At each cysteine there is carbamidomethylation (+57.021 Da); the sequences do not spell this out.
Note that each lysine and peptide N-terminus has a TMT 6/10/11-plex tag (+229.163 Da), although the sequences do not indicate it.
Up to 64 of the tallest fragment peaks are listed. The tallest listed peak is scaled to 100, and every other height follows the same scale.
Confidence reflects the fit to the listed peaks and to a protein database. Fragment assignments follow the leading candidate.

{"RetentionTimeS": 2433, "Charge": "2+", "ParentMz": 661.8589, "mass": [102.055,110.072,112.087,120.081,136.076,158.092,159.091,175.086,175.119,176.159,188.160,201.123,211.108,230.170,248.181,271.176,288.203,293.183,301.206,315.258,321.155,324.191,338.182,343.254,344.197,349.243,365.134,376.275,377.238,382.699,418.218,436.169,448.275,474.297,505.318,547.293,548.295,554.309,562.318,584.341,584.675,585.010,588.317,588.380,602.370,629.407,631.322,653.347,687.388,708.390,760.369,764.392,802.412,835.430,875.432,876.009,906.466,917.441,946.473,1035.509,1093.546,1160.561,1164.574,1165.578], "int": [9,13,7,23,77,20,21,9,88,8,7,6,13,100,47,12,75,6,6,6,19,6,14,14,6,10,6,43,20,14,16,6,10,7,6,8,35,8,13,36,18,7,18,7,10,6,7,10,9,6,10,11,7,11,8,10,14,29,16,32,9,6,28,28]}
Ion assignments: imm. E at 102.06; imm. R-NH3 at 112.09; imm. F at 120.08; y(1)-NH3 at 158.09; imm. W at 159.09; y(1) at 175.12; intact tag at 230.17; y(2)-NH3 at 271.18; y(2) at 288.20; a(1) at 349.24; b(1) at 377.24; b(2) at 448.28; b(3) at 562.32; parent-NH3 2+ at 653.35; b(4) at 764.39; b(5) at 835.43; y(7) at 875.43; b(6) at 906.47; y(8) at 946.47; b(7) at 1035.51
Rank 1: FANW[+15.9949]AAELR
Certainty: fairly high
Lower-ranked matches: nothing close
Modified residues: oxidation on W4
Elemental formula: C58[13C]4H92N15[15N]O16
Calculated monoisotopic mass: 1321.6982 Da
Error: +3.8 ppm
Matched intensity: 44%
Source protein: Adenylosuccinate lyase (DQK91_02565, A0A6P1ZM09)
Position in protein: 167-175
Organism: Oceanidesulfovibrio marinus
Order not shown by the fragments: none

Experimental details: Sample: Oceanidesulfovibrio marinus. The sample: run type: fraction series; strain: CS1; material: cells. Peptides were produced with trypsin as the protease. The instrument was Q Exactive Plus, and the fragmentation method was HCD.